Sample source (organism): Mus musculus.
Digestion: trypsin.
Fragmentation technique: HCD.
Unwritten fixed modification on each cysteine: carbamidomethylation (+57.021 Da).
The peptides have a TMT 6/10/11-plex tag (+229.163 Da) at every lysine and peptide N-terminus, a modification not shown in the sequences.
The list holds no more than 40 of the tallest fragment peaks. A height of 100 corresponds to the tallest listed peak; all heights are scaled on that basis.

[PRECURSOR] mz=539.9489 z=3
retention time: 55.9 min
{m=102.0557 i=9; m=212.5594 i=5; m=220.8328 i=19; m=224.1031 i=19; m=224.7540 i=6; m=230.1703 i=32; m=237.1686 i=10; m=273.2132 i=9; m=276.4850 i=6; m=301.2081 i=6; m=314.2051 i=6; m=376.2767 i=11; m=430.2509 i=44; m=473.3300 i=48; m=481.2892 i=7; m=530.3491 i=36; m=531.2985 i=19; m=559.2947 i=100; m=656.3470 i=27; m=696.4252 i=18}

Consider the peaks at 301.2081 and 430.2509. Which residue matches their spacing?
The difference is 129.0428, which corresponds to glutamate (E), residue mass 129.0426.

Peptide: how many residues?
11 residues long.

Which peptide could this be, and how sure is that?
1. AEEPPAS[+79.9663]PGPK (99%)

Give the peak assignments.
102.0557: imm. E, 230.1703: tag ion, 237.1686: y2 2+, 273.2132: a1, 301.2081: b1, 314.2051: y4 2+, 376.2767: y1, 430.2509: b2, 473.3300: y2, 481.2892: y8-H3PO4 2+, 530.3491: y3, 531.2985: a3, 559.2947: b3, 656.3470: b4, 696.4252: y5-H3PO4

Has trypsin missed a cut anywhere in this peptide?
It has none.